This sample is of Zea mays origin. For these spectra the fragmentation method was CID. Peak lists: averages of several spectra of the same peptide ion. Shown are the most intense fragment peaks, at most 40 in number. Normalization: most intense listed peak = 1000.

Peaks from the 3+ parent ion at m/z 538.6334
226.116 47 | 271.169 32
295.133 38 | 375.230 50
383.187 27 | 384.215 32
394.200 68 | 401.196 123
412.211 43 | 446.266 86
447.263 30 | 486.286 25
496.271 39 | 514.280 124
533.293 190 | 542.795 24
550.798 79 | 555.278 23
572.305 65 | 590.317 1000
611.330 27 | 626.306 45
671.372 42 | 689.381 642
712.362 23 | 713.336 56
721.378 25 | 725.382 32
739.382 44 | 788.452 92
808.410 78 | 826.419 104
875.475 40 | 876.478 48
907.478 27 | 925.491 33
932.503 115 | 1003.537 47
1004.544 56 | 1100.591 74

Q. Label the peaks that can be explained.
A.
226.116,int PAG
271.169,y2-NH3
375.230,y3
383.187,b4-H2O
401.196,b4
412.211,int PAGSV
446.266,y4
447.263,y4 isotope
486.286,a5
496.271,b5-H2O
514.280,b5
533.293,y5
550.798,y12++
572.305,y6-H2O
590.317,y6
611.330,b6
671.372,y7-H2O
689.381,y7
721.378,b8-H2O
739.382,b8
788.452,y8
808.410,b9-H2O
826.419,b9
875.475,y9
907.478,b10-H2O
925.491,b10
932.503,y10
1003.537,y11
1004.544,y11 isotope
1100.591,y12

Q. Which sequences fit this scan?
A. SLAELPAGSVVGSASLR
Confidence in the match: 99%

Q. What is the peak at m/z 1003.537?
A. m/z 1003.537 is assigned as y11, that is, the last 11 residues (AGSVVGSASLR), charge 1+.